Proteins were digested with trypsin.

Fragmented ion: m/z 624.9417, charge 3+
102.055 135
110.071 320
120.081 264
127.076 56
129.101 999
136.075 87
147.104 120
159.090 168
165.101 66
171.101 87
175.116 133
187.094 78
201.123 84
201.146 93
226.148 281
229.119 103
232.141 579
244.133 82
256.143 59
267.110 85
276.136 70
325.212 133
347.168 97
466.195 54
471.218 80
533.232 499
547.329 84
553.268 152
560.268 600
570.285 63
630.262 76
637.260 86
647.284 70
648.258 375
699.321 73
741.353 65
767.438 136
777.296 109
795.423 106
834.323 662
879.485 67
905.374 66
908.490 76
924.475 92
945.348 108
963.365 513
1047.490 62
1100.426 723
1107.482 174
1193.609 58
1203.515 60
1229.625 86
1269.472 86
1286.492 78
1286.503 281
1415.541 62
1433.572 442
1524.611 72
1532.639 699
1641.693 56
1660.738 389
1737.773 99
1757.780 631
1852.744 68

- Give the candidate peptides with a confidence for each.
  DPKVFWHEGEN(deam)GEDGR
Match probability: 0.99
Could also be: n/a

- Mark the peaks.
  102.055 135 imm E
110.071 320 imm H
120.081 264 imm F
127.076 56 unknown
129.101 999 unknown
136.075 87 unknown
147.104 120 unknown
159.090 168 imm W
165.101 66 unknown
171.101 87 unknown
175.116 133 unknown
187.094 78 unknown
201.123 84 unknown
201.146 93 unknown
226.148 281 unknown
229.119 103 unknown
232.141 579 y2
244.133 82 unknown
256.143 59 unknown
267.110 85 internal HE
276.136 70 unknown
325.212 133 unknown
347.168 97 y3
466.195 54 unknown
471.218 80 unknown
533.232 499 y5
547.329 84 unknown
553.268 152 unknown
560.268 600 unknown
570.285 63 internal VFWH
630.262 76 unknown
637.260 86 unknown
647.284 70 unknown
648.258 375 y6
699.321 73 unknown
741.353 65 unknown
767.438 136 unknown
777.296 109 y7
795.423 106 unknown
834.323 662 y8
879.485 67 unknown
905.374 66 unknown
908.490 76 unknown
924.475 92 unknown
945.348 108 y9-H2O
963.365 513 y9
1047.490 62 unknown
1100.426 723 y10
1107.482 174 unknown
1193.609 58 unknown
1203.515 60 unknown
1229.625 86 unknown
1269.472 86 y11-NH3
1286.492 78 unknown
1286.503 281 y11
1415.541 62 unknown
1433.572 442 y12
1524.611 72 unknown
1532.639 699 y13
1641.693 56 b14
1660.738 389 y14
1737.773 99 unknown
1757.780 631 y15
1852.744 68 unknown

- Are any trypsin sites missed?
  1 missed: after K3.

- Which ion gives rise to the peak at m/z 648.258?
  Peak at m/z 648.258, assigned y6: the last 6 residues (NGEDGR), charge 1+.

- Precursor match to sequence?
  Compared with the calculated m/z (624.9431), the error amounts to -2.2 ppm.